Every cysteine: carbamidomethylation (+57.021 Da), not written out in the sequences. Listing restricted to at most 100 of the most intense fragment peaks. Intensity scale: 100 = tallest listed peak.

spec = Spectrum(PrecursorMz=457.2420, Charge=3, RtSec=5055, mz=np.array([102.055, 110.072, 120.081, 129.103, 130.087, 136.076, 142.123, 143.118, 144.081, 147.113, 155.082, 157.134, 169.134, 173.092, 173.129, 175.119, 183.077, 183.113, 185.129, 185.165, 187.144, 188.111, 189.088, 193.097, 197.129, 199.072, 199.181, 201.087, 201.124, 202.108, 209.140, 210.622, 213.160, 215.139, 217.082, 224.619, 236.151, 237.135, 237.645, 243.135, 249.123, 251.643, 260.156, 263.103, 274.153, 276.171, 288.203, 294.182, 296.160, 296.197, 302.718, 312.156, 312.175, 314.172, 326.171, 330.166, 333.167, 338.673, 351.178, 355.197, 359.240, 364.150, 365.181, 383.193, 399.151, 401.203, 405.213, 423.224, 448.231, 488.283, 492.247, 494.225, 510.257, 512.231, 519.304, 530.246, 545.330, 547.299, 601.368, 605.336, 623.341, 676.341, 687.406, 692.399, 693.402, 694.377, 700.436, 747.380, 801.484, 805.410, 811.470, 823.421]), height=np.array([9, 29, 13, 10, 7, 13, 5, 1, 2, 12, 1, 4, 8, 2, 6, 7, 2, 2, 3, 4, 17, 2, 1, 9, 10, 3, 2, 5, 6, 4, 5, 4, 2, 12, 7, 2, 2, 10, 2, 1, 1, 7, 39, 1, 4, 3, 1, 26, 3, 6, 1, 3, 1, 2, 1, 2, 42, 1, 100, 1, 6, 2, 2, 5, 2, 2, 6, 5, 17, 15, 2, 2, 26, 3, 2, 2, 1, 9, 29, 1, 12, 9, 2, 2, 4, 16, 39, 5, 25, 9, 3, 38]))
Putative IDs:
#1 HVNPVQ(deam)ALSEFK | 99%
PTMs: deamidation on Q6; Calculated mass: 1368.7038 Da; Precursor error: +0.3 ppm; Bond coverage: 10 of 11; From protein: Catenin alpha-1 (CTNNA1, P35221); Location: 890-901
Labelled peaks: immonium E (102.055), immonium H (110.072), immonium F (120.081), y1-H2O (129.103), y1-NH3 (130.087), y1 (147.113), internal AL-CO (157.134), internal PV-CO (169.134), internal Q(deam)A-CO (173.092), internal LS-CO (173.129), internal LS-H2O (183.113), internal AL (185.129), internal SE-CO (189.088), internal PV (197.129), internal SE-H2O (199.072), internal Q(deam)A (201.087), internal LS (201.124), a2 (209.140), internal SE (217.082), b4 2+ (224.619), b2 (237.135), b5 2+ (274.153), y2-H2O (276.171), y2 (294.182), internal LSE-H2O (312.156), y5 2+ (312.175), internal Q(deam)AL (314.172), internal PVQ(deam) (326.171), internal LSE (330.166), b3-H2O (333.167), b6 2+ (338.673), b3 (351.178), internal SEF (364.150), internal Q(deam)ALS (401.203), y3-H2O (405.213), y3 (423.224), b4 (448.231), y4-H2O (492.247), y4 (510.257), a5 (519.304), b5 (547.299), y5 (623.341), b6 (676.341), y6 (694.377), b7 (747.380), y7-H2O (805.410), y7 (823.421)

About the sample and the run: Derived from Homo sapiens. enzyme=trypsin. Ions fragmented via HCD.